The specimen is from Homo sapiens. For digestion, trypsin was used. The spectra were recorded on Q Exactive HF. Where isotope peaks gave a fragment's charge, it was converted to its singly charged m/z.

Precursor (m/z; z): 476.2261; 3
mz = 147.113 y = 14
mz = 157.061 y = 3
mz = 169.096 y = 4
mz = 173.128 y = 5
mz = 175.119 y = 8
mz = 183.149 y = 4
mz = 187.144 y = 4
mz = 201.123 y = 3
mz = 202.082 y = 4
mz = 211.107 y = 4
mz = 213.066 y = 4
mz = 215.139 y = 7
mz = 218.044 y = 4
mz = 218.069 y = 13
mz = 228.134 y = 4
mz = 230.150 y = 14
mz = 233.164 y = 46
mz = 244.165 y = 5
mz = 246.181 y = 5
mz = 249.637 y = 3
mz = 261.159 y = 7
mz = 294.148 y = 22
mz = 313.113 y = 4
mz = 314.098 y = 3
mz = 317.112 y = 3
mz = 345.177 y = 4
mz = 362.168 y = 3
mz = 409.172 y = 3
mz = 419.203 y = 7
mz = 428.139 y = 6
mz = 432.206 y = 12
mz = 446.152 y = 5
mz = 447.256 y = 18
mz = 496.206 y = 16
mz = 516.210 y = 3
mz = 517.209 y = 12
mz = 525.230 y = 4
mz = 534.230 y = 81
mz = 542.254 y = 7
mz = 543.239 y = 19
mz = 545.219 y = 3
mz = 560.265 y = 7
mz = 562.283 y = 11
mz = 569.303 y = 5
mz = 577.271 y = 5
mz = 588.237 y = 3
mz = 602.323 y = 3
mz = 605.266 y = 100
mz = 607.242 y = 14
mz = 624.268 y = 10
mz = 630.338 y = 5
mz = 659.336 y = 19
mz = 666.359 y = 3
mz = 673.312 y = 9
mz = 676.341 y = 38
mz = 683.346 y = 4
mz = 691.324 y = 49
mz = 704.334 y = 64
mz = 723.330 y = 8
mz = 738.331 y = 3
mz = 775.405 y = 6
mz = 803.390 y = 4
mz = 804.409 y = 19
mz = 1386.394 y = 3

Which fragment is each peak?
{"y1": 147.113, "int(VQ)": 228.134, "y2-CH4SO": 230.150, "y2": 294.148, "y3-CH4SO": 345.177, "y6++": 362.168, "y3": 409.172, "b3": 419.203, "y4-CH4SO": 432.206, "y4": 496.206, "b4": 534.230, "y5-CH4SO": 560.265, "a5": 577.271, "b5-NH3": 588.237, "b5": 605.266, "y5-NH3": 607.242, "y5": 624.268, "y6-CH4SO": 659.336, "a6": 676.341, "b6": 704.334, "y6": 723.330}

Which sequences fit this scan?
RFDDAVVQSDM(ox)K - very high

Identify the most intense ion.
Assignment for m/z 605.266: b5, i.e. the first 5 residues (RFDDA), charge 1+.

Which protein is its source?
Heat shock cognate 71 kDa protein (HSPA8, P11142), residues 77 to 88.

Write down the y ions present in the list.
y1, y2, y3, y4, y5 and y6.

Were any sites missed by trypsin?
The missed-cleavage count is 1, with no cut after R1.